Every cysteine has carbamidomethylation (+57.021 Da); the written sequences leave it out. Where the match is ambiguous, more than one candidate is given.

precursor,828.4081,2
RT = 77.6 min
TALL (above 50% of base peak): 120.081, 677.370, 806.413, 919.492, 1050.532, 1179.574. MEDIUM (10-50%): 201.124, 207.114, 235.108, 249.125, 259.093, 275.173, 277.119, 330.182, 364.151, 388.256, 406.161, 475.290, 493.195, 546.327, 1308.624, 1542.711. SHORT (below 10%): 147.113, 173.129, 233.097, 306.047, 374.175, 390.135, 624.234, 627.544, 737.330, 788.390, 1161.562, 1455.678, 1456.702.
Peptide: ISFEEMLEMASLGAK - 0.99
Modifications: none | Elemental formula: C72H118N16O24S2 | Monoisotopic mass: 1654.7946 Da | Error: +4.2 ppm | Intensity explained: 97% | Bonds covered: 13 of 14 | Source protein: Aspartokinase (BruAb1_1850, Q57B20) | Residues: 202-216 | Neutral mass: 1654.802 Da
Peak annotations:
imm F: 120.081
y1: 147.113
a2: 173.129
b2: 201.124
int(SF-CO): 207.114
int(SF): 235.108
int(FE-CO): 249.125
int(EE): 259.093
y3: 275.173
int(FE): 277.119
b3-H2O: 330.182
int(SFE): 364.151
int(EML): 374.175
y4: 388.256
int(EEM): 390.135
int(FEE): 406.161
y5: 475.290
int(SFEE): 493.195
y6: 546.327
y7: 677.370
b6: 737.330
y8-H2O: 788.390
y8: 806.413
y9: 919.492
y10: 1050.532
y11-H2O: 1161.562
y11: 1179.574
y12: 1308.624
y13: 1455.678
y14: 1542.711

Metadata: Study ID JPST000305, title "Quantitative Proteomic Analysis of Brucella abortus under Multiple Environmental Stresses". The specimen is from Brucella abortus. Experimental condition: strain: 104-M; material: cells. Cleavage enzyme: trypsin. The experiment used Q Exactive as its mass spectrometer.